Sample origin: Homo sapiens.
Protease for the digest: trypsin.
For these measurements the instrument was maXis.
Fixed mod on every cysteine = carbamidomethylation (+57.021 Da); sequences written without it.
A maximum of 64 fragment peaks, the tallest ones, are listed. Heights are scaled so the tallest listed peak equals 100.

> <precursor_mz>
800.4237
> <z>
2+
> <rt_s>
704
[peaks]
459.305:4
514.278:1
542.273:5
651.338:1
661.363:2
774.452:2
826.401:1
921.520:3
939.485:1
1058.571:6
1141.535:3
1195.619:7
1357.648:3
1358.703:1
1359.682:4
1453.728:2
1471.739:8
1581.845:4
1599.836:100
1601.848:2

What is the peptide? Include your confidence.
AAVYHHFISDGVRK (confidence 0.99)

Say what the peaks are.
  459.305 y4
  661.363 y6
  774.452 y7
  921.520 y8
  1058.571 y9
  1195.619 y10
  1358.703 y11
  542.273 b5
  826.401 b7
  939.485 b8
  1141.535 b10
  1453.728 b13
  514.278 a5
  1599.836 precursor

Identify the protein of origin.
Complement C3 (C3, P01024), residues 914 to 927.